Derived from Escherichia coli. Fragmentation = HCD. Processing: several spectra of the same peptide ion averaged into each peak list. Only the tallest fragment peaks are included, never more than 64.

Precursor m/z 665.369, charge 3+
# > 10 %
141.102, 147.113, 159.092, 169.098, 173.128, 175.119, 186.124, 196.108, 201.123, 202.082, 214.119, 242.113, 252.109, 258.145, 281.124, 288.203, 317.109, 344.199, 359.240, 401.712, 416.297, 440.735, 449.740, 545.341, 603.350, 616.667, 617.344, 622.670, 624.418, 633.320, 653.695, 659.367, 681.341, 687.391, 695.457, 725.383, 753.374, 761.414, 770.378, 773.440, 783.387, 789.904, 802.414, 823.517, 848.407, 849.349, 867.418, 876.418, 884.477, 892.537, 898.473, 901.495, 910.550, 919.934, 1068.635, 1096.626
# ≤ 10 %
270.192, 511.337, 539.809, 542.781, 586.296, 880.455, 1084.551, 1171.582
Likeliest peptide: LRQLIAQSWHTDEIRK
Estimated confidence: secure
Could also be: none found
Modifications: none | Molecular formula: C88H144N28O25 | Theoretical neutral mass: 1993.0857 Da | Explained intensity: 36% | Protein's organism: Escherichia coli
Fragment matches: 147.113 = y1 +K | 416.297 = y3 +IR | 545.341 = y4 +E | 761.414 = y6 +TD | 898.473 = y7 +H | 449.740 = y7++ | 1084.551 = y8 +W | 542.781 = y8++ | 1171.582 = y9 +S | 586.296 = y9++ | 270.192 = b2 +LR | 511.337 = b4 +QL | 624.418 = b5 +I | 695.457 = b6 +A | 823.517 = b7 +Q | 910.550 = b8 +S | 1096.626 = b9 +W | 617.344 = b10++ +H | 725.383 = b12++ +TD | 789.904 = b13++ +E | 880.455 = y7-H2O | 440.735 = y7-H2O++ | 892.537 = b8-H2O | 539.809 = b9-H2O++ | 1068.635 = a9 | 659.367 = precursor-H2O+++ | 159.092 = Imm-W